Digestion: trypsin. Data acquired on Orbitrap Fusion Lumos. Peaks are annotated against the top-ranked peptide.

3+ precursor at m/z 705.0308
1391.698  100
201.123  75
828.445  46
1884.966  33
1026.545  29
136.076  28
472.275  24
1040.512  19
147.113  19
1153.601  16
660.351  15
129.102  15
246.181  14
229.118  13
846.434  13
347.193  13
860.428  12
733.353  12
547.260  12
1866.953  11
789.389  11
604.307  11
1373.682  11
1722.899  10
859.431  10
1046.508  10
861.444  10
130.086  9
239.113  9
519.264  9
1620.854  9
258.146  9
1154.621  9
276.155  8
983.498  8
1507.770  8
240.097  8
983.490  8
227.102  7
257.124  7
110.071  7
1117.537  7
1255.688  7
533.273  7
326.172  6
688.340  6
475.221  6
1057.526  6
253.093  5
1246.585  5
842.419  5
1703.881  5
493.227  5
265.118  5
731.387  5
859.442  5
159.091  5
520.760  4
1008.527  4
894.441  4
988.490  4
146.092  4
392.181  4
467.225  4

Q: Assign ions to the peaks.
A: 110.07 H immonium | 129.10 y1-H2O | 130.09 y1-NH3 | 136.08 Y immonium | 147.11 y1 | 201.12 a2 | 227.10 int. PE | 229.12 b2 | 239.11 int. HT | 246.18 y2 | 253.09 int. DH | 265.12 int. YT | 326.17 int. PEV | 392.18 b3 | 467.23 int. TIDH | 472.28 y4 | 475.22 b4-H2O | 493.23 b4 | 660.35 y6 | 731.39 y7 | 828.45 y8 | 1008.53 y10-H2O | 1026.55 y10 | 1255.69 y12 | 1507.77 y14 | 1620.85 y15 | 1703.88 y16-H2O | 1866.95 y17-H2O | 1884.97 y17

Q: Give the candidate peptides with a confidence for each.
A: DIYTIDHTKPTPASTPEVK, almost certain

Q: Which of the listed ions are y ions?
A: y1, y2, y4, y6, y7, y8, y10, y12, y14, y15 and y17.